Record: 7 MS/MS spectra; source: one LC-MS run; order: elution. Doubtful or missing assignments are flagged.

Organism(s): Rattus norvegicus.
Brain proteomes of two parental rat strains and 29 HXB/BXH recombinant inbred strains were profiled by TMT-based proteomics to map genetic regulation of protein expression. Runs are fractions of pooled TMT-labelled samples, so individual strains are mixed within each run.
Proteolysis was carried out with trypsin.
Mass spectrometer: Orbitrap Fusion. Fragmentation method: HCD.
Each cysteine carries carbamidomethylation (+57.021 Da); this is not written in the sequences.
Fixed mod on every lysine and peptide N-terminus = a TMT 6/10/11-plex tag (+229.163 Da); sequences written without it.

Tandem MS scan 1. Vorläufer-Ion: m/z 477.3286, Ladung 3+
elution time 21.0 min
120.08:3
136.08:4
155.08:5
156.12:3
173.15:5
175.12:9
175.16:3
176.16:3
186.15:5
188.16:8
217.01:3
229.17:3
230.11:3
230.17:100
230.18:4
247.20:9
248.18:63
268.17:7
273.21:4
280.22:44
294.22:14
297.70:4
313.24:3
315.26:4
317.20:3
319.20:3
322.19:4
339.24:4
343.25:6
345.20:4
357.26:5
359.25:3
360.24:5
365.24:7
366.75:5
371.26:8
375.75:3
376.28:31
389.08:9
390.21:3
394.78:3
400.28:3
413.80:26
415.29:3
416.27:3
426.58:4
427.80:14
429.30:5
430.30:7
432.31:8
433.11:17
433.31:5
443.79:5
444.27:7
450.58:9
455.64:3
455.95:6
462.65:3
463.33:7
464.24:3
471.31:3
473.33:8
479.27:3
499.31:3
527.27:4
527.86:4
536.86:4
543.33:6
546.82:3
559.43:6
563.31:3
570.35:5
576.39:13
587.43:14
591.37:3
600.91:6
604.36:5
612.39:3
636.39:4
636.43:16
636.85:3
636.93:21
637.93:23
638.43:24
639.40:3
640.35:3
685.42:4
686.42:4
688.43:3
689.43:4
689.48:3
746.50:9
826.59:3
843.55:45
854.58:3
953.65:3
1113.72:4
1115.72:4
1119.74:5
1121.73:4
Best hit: KPGLVTK
Probability: 98%
Elemental formula: C58[13C]12H123N12[15N]3O15; Calculated mass: 1428.9637 Da; Matched intensity: 34%; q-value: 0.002; Precursor neutral mass: 1428.964 Da
Assigned peaks: 376.28 [y_1 +K]; 576.39 [y_3 +VT]; 689.48 [y_4 +L]; 746.50 [y_5 +G]; 843.55 [y_6 +P]; 587.43 [b_1 +K]; 294.22 [b_1 2+]; 371.26 [b_3 2+ +PG]; 854.58 [b_4 +L]; 427.80 [b_4 2+]; 953.65 [b_5 +V]; 527.86 [b_6 2+ +T]; 359.25 [y_1-NH3]; 365.24 [y_5-NH3 2+]; 559.43 [a_1]; 826.59 [a_4]; 268.17 [PGL internal]; 230.17 [tag ion]

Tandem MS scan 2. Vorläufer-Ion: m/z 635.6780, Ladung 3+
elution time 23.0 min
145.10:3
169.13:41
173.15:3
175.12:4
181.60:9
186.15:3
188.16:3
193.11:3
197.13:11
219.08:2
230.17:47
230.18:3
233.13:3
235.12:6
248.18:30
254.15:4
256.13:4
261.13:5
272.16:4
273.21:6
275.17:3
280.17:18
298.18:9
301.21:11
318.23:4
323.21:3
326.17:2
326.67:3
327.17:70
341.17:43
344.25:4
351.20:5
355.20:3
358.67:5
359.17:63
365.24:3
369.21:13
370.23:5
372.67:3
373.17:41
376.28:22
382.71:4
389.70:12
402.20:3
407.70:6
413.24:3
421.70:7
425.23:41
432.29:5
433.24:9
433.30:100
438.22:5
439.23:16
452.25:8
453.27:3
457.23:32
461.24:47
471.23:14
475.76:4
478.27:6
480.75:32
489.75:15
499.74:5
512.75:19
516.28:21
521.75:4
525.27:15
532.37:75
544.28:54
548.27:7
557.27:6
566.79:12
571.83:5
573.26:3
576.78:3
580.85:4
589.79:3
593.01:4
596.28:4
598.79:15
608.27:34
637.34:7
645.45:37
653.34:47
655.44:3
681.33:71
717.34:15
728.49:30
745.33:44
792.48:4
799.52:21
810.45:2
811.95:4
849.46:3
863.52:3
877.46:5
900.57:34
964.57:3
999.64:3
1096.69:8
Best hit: ACM(ox)HPVTAM(ox)LVGK
Probability: 99%
Elemental formula: C76[13C]8H143N19[15N]2O22S3; Calculated mass: 1904.0088 Da; Matched intensity: 54%; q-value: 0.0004; Precursor neutral mass: 1904.012 Da
Assigned peaks: 376.28 [y_1 +K]; 433.30 [y_2 +G]; 532.37 [y_3 +V]; 645.45 [y_4 +L]; 792.48 [y_5 +M(ox)]; 863.52 [y_6 +A]; 964.57 [y_7 +T]; 580.85 [y_9 2+ +PV]; 301.21 [b_1 +A]; 461.24 [b_2 +C]; 608.27 [b_3 +M(ox)]; 745.33 [b_4 +H]; 373.17 [b_4 2+]; 421.70 [b_5 2+ +P]; 471.23 [b_6 2+ +V]; 521.75 [b_7 2+ +T]; 557.27 [b_8 2+ +A]; 728.49 [y_5-CH4SO]; 799.52 [y_6-CH4SO]; 900.57 [y_7-CH4SO]; 999.64 [y_8-CH4SO]; 1096.69 [y_9-CH4SO]; 544.28 [b_3-CH4SO]; 681.33 [b_4-CH4SO]; 877.46 [b_6-CH4SO]; 512.75 [b_7-H2O 2+]; 548.27 [b_8-H2O 2+]; 273.21 [a_1]; 433.24 [a_2]; 717.34 [a_4]; 254.15 [VTA-H2O internal]; 272.16 [VTA internal]; 280.17 [PVT-H2O internal]; 298.18 [PVT internal]; 369.21 [PVTA internal]; 230.17 [tag ion]

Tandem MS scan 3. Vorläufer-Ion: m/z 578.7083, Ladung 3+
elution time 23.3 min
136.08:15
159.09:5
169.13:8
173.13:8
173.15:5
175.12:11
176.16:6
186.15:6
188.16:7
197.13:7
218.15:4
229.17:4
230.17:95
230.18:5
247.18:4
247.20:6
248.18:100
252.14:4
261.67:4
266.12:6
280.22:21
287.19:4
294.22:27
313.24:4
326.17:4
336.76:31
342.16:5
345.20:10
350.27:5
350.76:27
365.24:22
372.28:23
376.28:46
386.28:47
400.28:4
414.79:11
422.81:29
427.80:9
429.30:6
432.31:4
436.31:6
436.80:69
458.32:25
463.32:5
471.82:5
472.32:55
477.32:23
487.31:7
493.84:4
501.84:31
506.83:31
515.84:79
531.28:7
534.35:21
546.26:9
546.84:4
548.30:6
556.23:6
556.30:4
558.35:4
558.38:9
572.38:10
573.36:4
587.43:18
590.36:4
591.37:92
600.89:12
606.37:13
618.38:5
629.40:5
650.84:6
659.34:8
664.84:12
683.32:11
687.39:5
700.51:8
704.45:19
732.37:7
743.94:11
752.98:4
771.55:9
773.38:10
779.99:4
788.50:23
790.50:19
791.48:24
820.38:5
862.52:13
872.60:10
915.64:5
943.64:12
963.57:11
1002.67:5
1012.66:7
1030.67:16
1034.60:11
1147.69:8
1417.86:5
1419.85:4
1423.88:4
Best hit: KIATASIGGTK
Probability: 99%
Elemental formula: C69[13C]12H143N16[15N]3O21; Calculated mass: 1733.1020 Da; Matched intensity: 55%; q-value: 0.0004; Precursor neutral mass: 1733.103 Da
Assigned peaks: 376.28 [y_1 +K]; 477.32 [y_2 +T]; 534.35 [y_3 +G]; 591.37 [y_4 +G]; 704.45 [y_5 +I]; 791.48 [y_6 +S]; 862.52 [y_7 +A]; 963.57 [y_8 +T]; 1034.60 [y_9 +A]; 1147.69 [y_10 +I]; 587.43 [b_1 +K]; 294.22 [b_1 2+]; 700.51 [b_2 +I]; 350.76 [b_2 2+]; 771.55 [b_3 +A]; 386.28 [b_3 2+]; 872.60 [b_4 +T]; 436.80 [b_4 2+]; 943.64 [b_5 +A]; 472.32 [b_5 2+]; 1030.67 [b_6 +S]; 515.84 [b_6 2+]; 572.38 [b_7 2+ +I]; 600.89 [b_8 2+ +G]; 629.40 [b_9 2+ +G]; 573.36 [y_4-H2O]; 427.80 [b_4-H2O 2+]; 463.32 [b_5-H2O 2+]; 1012.66 [b_6-H2O]; 506.83 [b_6-H2O 2+]; 915.64 [a_5]; 1002.67 [a_6]; 230.17 [tag ion]

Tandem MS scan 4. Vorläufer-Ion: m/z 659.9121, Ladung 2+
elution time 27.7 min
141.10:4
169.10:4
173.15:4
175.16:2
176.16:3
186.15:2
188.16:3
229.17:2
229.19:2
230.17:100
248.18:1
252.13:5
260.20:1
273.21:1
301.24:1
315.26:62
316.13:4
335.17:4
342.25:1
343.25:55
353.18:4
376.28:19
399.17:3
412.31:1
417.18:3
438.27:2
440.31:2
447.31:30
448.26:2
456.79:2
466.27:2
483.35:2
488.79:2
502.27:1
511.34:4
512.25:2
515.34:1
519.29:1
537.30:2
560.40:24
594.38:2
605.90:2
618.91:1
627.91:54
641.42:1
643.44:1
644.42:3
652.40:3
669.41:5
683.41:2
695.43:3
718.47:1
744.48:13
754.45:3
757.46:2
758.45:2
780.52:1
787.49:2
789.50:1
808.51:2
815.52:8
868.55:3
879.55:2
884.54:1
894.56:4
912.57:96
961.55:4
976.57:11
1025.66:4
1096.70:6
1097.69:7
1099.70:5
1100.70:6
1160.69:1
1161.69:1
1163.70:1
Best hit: IPAM(ox)TIAK
Probability: 99%
Elemental formula: C54[13C]8H109N11[15N]2O15S; Calculated mass: 1317.8096 Da; Matched intensity: 80%; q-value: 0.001; Precursor neutral mass: 1317.810 Da
Assigned peaks: 376.28 [y_1 +K]; 447.31 [y_2 +A]; 560.40 [y_3 +I]; 976.57 [y_7]; 488.79 [y_7 2+]; 343.25 [b_1 +I]; 440.31 [b_2 +P]; 511.34 [b_3 +A]; 643.44 [y_4-H2O]; 644.42 [y_4-NH3]; 744.48 [y_5-CH4SO]; 815.52 [y_6-CH4SO]; 912.57 [y_7-CH4SO]; 456.79 [y_7-CH4SO 2+]; 594.38 [b_4-CH4SO]; 695.43 [b_5-CH4SO]; 808.51 [b_6-CH4SO]; 879.55 [b_7-CH4SO]; 315.26 [a_1]; 412.31 [a_2]; 483.35 [a_3]; 627.91 [precursor-CH4SO 2+]; 316.13 [PAM(ox) internal]; 417.18 [PAM(ox)T internal]; 230.17 [tag ion]

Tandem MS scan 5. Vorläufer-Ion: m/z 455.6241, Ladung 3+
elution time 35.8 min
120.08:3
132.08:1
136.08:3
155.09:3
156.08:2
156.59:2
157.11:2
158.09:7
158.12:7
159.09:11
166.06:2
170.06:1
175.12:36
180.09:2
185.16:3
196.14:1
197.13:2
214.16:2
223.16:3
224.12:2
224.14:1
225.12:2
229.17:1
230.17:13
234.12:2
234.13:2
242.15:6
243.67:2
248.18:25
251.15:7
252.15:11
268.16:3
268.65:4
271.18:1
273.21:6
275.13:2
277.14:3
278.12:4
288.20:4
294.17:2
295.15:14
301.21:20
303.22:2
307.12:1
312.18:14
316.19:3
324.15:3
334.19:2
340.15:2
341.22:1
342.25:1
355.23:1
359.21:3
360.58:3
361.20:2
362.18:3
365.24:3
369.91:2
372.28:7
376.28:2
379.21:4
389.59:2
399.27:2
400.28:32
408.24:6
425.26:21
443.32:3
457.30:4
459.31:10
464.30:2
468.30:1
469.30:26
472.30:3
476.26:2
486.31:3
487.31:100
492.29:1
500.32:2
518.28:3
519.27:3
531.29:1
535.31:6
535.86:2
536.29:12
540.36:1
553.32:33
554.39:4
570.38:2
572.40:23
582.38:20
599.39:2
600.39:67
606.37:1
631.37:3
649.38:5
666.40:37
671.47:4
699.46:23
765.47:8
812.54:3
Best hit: AVSLVLQLHR
Probability: 99%
Elemental formula: C59[13C]4H110N17[15N]O15; Calculated mass: 1363.8503 Da; Matched intensity: 76%; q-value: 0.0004; Precursor neutral mass: 1363.850 Da
Assigned peaks: 175.12 [y_1 +R]; 312.18 [y_2 +H]; 156.59 [y_2 2+]; 425.26 [y_3 +L]; 553.32 [y_4 +Q]; 666.40 [y_5 +L]; 765.47 [y_6 +V]; 301.21 [b_1 +A]; 400.28 [b_2 +V]; 487.31 [b_3 +S]; 600.39 [b_4 +L]; 699.46 [b_5 +V]; 812.54 [b_6 +L]; 157.11 [y_1-H2O]; 158.09 [y_1-NH3]; 294.17 [y_2-H2O]; 295.15 [y_2-NH3]; 408.24 [y_3-NH3]; 535.31 [y_4-H2O]; 536.29 [y_4-NH3]; 268.65 [y_4-NH3 2+]; 649.38 [y_5-NH3]; 469.30 [b_3-H2O]; 582.38 [b_4-H2O]; 273.21 [a_1]; 372.28 [a_2]; 459.31 [a_3]; 572.40 [a_4]; 671.47 [a_5]; 214.16 [LQ-CO internal]; 223.16 [LH-CO internal]; 242.15 [LQ internal]; 251.15 [LH internal]; 341.22 [VLQ internal]; 355.23 [LQL internal]; 379.21 [QLH internal]; 492.29 [LQLH internal]; 230.17 [tag ion]

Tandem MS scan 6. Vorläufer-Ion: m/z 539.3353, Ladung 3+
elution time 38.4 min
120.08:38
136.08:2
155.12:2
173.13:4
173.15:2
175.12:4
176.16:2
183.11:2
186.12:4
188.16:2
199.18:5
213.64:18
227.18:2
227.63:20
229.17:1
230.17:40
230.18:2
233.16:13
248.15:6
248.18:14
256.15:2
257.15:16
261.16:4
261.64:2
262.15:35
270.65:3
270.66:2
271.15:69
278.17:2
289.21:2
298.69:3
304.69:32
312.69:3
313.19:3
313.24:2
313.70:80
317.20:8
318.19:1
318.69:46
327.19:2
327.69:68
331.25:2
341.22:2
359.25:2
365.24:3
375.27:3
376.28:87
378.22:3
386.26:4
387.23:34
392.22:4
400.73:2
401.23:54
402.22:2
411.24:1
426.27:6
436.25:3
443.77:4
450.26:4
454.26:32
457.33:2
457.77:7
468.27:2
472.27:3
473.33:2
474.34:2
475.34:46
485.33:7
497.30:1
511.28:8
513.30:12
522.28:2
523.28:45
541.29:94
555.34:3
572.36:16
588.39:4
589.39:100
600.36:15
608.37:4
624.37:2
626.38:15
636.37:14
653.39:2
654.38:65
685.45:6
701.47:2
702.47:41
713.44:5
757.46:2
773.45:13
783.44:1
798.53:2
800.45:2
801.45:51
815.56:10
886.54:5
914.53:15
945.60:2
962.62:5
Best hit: SHSIFLINVK
Probability: 99%
Elemental formula: C70[13C]8H128N16[15N]2O18; Calculated mass: 1614.9863 Da; Matched intensity: 76%; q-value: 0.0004; Precursor neutral mass: 1614.984 Da
Assigned peaks: 376.28 [y_1 +K]; 475.34 [y_2 +V]; 589.39 [y_3 +N]; 702.47 [y_4 +I]; 815.56 [y_5 +L]; 962.62 [y_6 +F]; 317.20 [b_1 +S]; 454.26 [b_2 +H]; 227.63 [b_2 2+]; 541.29 [b_3 +S]; 271.15 [b_3 2+]; 654.38 [b_4 +I]; 327.69 [b_4 2+]; 801.45 [b_5 +F]; 401.23 [b_5 2+]; 914.53 [b_6 +L]; 457.77 [b_6 2+]; 359.25 [y_1-NH3]; 457.33 [y_2-H2O]; 572.36 [y_3-NH3]; 685.45 [y_4-NH3]; 798.53 [y_5-NH3]; 945.60 [y_6-NH3]; 436.25 [b_2-H2O]; 523.28 [b_3-H2O]; 262.15 [b_3-H2O 2+]; 636.37 [b_4-H2O]; 318.69 [b_4-H2O 2+]; 783.44 [b_5-H2O]; 392.22 [b_5-H2O 2+]; 289.21 [a_1]; 426.27 [a_2]; 513.30 [a_3]; 626.38 [a_4]; 773.45 [a_5]; 886.54 [a_6]; 199.18 [LI-CO internal]; 227.18 [LI internal]; 233.16 [IF-CO internal]; 261.16 [IF internal]; 341.22 [LIN internal]; 120.08 [F immonium]; 230.17 [tag ion]

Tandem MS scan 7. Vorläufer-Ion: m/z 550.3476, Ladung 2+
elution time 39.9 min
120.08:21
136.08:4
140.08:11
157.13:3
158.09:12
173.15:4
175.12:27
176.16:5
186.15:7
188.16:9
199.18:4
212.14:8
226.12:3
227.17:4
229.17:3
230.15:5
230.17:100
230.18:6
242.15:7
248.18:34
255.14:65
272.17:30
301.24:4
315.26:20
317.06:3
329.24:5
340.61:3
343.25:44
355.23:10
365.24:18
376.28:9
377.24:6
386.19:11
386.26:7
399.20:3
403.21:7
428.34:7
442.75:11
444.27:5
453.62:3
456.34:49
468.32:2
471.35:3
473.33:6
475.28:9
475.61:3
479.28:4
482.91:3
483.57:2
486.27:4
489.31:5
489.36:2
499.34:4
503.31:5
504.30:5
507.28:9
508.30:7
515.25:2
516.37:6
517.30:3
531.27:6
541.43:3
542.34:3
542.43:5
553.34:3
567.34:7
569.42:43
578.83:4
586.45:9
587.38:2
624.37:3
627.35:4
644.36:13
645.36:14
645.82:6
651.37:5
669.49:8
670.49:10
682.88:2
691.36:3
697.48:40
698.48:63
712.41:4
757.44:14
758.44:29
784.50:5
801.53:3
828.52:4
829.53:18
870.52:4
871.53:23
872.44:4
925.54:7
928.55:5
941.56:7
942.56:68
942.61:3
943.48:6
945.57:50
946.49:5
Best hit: LIIQMPR
Probability: 60%
Other candidates: LILQMPR (40%)
I/L variants: identical fragment masses.
Precursor neutral mass: 1098.681 Da
Assigned peaks, assuming the first: 175.12 [y_1 +R]; 272.17 [y_2 +P]; 403.21 [y_3 +M]; 531.27 [y_4 +Q]; 644.36 [y_5 +I]; 757.44 [y_6 +I]; 343.25 [b_1 +L]; 456.34 [b_2 +I]; 569.42 [b_3 +I]; 697.48 [b_4 +Q]; 828.52 [b_5 +M]; 158.09 [y_1-NH3]; 255.14 [y_2-NH3]; 386.19 [y_3-NH3]; 315.26 [a_1]; 428.34 [a_2]; 541.43 [a_3]; 669.49 [a_4]; 355.23 [IIQ internal]; 230.17 [tag ion]